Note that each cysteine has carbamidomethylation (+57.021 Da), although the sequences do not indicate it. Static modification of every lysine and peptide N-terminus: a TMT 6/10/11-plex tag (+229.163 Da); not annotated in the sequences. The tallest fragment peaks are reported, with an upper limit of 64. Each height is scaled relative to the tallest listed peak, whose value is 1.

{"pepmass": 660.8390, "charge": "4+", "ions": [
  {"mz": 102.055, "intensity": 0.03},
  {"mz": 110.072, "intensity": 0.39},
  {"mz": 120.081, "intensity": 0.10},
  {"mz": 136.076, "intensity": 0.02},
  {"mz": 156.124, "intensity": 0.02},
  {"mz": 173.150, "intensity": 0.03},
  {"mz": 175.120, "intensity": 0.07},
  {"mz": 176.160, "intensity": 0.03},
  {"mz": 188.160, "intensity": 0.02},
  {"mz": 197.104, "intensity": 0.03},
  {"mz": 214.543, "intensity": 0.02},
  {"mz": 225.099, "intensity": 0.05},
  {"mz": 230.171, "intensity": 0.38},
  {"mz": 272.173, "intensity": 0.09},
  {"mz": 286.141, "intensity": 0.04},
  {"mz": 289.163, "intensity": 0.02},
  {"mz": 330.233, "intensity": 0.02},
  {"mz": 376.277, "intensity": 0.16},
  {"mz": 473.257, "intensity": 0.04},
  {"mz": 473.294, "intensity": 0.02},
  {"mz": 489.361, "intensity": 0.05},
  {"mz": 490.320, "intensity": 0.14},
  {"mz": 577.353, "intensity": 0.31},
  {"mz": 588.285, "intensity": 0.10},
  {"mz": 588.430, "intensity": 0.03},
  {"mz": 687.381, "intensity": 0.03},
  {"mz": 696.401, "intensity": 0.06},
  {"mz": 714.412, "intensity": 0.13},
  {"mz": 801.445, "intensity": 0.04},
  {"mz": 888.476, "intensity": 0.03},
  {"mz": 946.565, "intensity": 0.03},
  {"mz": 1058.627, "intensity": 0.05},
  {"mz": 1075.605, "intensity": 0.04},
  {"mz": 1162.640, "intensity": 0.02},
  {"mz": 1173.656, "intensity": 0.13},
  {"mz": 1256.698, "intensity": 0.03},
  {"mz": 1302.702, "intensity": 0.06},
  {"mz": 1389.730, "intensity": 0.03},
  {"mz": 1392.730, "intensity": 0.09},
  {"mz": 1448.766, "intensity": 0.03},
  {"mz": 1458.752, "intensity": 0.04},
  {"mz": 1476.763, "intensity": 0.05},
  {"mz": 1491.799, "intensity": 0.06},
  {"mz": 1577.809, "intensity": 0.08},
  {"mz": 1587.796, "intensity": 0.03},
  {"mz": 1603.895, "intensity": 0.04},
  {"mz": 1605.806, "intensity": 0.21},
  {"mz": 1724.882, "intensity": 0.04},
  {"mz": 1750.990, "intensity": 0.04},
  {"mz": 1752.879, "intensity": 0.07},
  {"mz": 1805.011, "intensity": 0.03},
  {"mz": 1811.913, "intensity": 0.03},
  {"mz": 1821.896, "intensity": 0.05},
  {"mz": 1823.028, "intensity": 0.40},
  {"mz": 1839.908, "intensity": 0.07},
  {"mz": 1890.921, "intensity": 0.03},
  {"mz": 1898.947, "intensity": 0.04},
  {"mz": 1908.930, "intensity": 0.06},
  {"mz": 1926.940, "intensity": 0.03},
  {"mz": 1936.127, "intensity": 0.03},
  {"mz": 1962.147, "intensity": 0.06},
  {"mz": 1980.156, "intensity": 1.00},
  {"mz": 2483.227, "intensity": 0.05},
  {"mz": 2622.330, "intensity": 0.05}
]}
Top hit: QDDIKDESSEFSSHSNK
Conf.: 0.99
PTMs: only the fixed ones; Calculated monoisotopic mass: 2639.3283 Da; Species: Homo sapiens; Neutral mass: 2639.327 Da; Stretches of unproven order: Q1-D2, I4-K5
What each peak is: 102.055 = Imm-E; 110.072 = Imm-H; 120.081 = Imm-F; 197.104 = int SH-28; 225.099 = int SH; 230.171 = tag ion; 330.233 = a1; 376.277 = y1; 473.257 = b2; 473.294 = y2-17; 490.320 = y2; 577.353 = y3; 588.285 = b3; 696.401 = y4-18; 714.412 = y4; 801.445 = y5; 888.476 = y6; 1058.627 = b5; 1173.656 = b6; 1302.702 = b7; 1389.730 = b8; 1448.766 = a9; 1458.752 = b9-18; 1476.763 = b9; 1577.809 = a10; 1587.796 = b10-18; 1605.806 = b10; 1724.882 = a11; 1752.879 = b11; 1811.913 = a12; 1821.896 = b12-18; 1839.908 = b12; 1898.947 = a13; 1908.930 = b13-18; 1926.940 = b13

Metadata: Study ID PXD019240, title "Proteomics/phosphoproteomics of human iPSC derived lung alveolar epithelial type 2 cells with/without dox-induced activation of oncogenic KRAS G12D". The specimen is from Homo sapiens. The sample: strain: iPSC line with NKX2-1 GFP and SFTPC tdTomato reporters; material: iPSC-derived alveolar epithelial type 2 cells; genotype: doxycycline-inducible KRAS G12D in AAVS1; extract: whole proteome; tmt mix: doxycycline vs vehicle. Enzyme: trypsin. Recorded on Q Exactive HF-X. Processing: isotope clusters collapsed and converted to charge 1; other peaks left as measured.